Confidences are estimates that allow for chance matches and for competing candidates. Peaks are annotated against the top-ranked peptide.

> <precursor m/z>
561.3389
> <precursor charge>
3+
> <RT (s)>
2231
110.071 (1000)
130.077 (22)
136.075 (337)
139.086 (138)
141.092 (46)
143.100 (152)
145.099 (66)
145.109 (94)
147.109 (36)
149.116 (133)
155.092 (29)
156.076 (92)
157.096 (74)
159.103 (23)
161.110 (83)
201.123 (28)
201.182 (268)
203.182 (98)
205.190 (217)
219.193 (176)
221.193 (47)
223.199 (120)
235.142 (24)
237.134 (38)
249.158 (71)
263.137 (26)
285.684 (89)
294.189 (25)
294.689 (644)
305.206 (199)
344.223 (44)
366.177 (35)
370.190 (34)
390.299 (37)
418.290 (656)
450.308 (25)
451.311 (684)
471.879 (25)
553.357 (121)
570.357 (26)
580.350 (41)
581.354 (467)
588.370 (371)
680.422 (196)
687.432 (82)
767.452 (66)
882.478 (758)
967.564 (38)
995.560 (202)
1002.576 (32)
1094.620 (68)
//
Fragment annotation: 451.311 y1 | 588.370 y2 | 294.689 y2^2+ | 687.432 y3 | 344.223 y3^2+ | 1002.576 y6 | 418.290 b1 | 581.354 b2 | 680.422 b3 | 767.452 b4 | 882.478 b5 | 995.560 b6 | 1094.620 b7 | 570.357 y2-H2O | 390.299 a1 | 553.357 a2 | 967.564 a6 | 235.142 int YV-CO | 237.134 int VH | 263.137 int YV | 110.071 H immonium | 136.075 Y immonium | 305.206 tag ion
Suggested sequence: (itraq8)-LYVSDIVHK(itraq8)
Est. probability: 0.99
Formula: C64[13C]14H128N18[15N]2O20 | Mass error: -4.5 ppm | Share of listed intensity explained: 73% | Backbone bonds with an ion: 8 of 8 | From protein: Leukocyte elastase inhibitor (serpinb1, G3FZ84) | Residues: 304-312

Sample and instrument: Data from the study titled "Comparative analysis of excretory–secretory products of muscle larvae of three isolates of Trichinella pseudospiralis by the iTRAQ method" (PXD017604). Species: Trichinella pseudospiralis. Experimental condition: material: excretory-secretory products of muscle larvae; time: muscle larva stage; isolates mixed: USA, Australia, Russia (2 channels each). Digested with trypsin. What were the spectra measured on? Q Exactive.